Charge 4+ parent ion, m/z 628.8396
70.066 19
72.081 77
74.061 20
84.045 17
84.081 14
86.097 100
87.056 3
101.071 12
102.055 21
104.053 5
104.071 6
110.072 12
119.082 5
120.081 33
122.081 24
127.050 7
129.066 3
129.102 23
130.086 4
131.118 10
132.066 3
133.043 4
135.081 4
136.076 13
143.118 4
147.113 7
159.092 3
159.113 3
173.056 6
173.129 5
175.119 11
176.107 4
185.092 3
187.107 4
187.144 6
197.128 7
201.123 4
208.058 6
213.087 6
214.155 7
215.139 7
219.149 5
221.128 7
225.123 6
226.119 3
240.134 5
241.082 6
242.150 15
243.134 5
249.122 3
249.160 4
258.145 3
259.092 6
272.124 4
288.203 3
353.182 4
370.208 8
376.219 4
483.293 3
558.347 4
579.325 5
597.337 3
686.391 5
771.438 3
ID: LQQIEEETGLTIEQVKDINRR (confidence 90%)
Modifications: none; Elemental formula: C106H182N32O38; Theoretical neutral mass: 2511.3293 Da; Mass error: +0.0 ppm; Matched intensity: 52%; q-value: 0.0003; Order not fixed by the main ion series: L1-Q2, E5-T8, G9-L10, T11-I12, E13-D17, I18-R20
Peak labels:
  86.097 imm(L/I)
  72.081 imm(V)
  102.055 imm(E)
  74.061 imm(T)
  84.045 imm(E-18)
  242.150 b(2)
  84.081 imm(K-17)
  101.071 imm(Q)
  175.119 y(1)
  370.208 b(3)
  214.155 a(2)
  225.123 b(2)-17
  686.391 y(11)^2+
  579.325 y(9)^2+
  558.347 y(4)
  353.182 b(3)-17
  87.056 imm(N)
  771.438 y(13)^2+
  483.293 b(4)

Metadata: Peptides were generated by digestion with trypsin. The peptides were measured on Q Exactive HF.